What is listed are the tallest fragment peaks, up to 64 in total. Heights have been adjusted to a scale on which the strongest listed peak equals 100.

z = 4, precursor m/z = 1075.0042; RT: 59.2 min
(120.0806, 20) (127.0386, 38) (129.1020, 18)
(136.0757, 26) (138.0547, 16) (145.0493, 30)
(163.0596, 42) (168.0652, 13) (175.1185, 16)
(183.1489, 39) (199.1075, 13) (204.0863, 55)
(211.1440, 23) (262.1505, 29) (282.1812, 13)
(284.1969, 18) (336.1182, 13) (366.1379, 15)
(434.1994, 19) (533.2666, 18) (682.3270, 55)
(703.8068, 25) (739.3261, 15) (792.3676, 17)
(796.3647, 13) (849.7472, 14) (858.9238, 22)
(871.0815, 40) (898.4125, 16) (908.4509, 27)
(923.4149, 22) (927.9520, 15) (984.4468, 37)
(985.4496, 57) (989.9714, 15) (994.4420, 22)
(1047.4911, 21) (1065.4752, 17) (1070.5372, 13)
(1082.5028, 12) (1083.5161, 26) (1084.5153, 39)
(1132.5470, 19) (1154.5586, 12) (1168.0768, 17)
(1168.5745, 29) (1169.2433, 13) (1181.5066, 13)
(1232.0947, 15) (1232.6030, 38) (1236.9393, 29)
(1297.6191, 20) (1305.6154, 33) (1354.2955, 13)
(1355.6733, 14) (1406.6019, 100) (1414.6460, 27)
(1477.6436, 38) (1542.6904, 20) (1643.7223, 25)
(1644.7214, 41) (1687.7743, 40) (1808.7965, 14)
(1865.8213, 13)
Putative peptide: RPQGQDPIKYGDVFDVYGDLAQM[Oxidation]PIAPEDAAMMQSAEAR (0.90)
Monoisotopic mass: 4295.9926 Da | Precursor error: -1.1 ppm | Explained intensity: 44% | Protein match: Seed maturation protein PM24 (PM24, Q9SEL0) | Precursor neutral mass: 4295.988 Da | Order taken from the database: R1-Q5, P7-D12, V13-D15, G18-L20, P24-I25, P27-D29, M33-Q34, S35-A38
Explained peaks: {"y13": 1406.6019, "b6": 682.3270, "y16": 1687.7743, "y14": 1477.6436, "b22^2 13C": 1232.6030, "b23^2": 1305.6154, "b21^2 13C": 1168.5745, "b16^2": 908.4509, "immonium Y": 136.0757, "y13^2": 703.8068, "b15^2": 858.9238, "y9": 994.4420, "y8": 923.4149, "immonium F": 120.0806, "b20^2": 1132.5470, "y5": 533.2666, "b21^2": 1168.0768, "y7": 792.3676, "y10": 1065.4752, "y1": 175.1185, "b17^2": 989.9714, "y14^2": 739.3261, "b22^2": 1232.0947, "b12": 1355.6733, "y34^2": 1865.8213, "internal PIA": 282.1812, "internal YGD": 336.1182}

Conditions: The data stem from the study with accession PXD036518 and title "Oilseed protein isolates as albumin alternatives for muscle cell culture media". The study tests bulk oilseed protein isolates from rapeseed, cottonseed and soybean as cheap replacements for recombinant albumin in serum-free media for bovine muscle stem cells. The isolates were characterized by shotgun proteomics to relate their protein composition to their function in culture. The sample: organism: Glycine max; material: soybean protein isolate; extract: alkaline extraction, acid precipitation, soluble at pH 7.2, ultrafiltration 3 kDa. The peptides result from digestion with trypsin. Acquired on Orbitrap Exploris 480 with HCD.